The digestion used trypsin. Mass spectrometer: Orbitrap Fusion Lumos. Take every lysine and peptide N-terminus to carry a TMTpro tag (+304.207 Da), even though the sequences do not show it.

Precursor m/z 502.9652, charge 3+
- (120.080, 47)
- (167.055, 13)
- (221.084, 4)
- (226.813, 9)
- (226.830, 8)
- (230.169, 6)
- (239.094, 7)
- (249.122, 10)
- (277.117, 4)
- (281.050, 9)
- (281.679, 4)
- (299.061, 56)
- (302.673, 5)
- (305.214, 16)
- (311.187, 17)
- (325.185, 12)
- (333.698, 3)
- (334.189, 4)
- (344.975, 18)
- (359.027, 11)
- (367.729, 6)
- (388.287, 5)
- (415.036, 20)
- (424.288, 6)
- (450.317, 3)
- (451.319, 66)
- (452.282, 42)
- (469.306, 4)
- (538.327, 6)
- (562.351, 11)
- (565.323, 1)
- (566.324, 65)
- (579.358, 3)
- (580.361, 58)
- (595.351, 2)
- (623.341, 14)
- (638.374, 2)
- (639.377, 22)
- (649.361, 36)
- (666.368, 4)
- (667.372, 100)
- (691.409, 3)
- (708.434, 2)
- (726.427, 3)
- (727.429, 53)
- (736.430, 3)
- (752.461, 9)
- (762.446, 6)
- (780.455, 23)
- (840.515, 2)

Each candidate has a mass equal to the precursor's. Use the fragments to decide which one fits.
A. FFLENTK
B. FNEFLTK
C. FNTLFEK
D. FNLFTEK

C, namely FNTLFEK.

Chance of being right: 0.99
Fragment matches: 120.08 = immonium F, 249.12 = int. FE-CO, 277.12 = int. FE, 281.68 = y2-H2O^2, 305.21 = cleaved tag, 424.29 = a1, 451.32 = y1, 452.28 = b1, 538.33 = a2, 562.35 = y2-H2O, 566.32 = b2, 580.36 = y2, 639.38 = a3, 649.36 = b3-H2O, 667.37 = b3, 727.43 = y3, 752.46 = a4, 762.45 = b4-H2O, 780.46 = b4, 840.52 = y4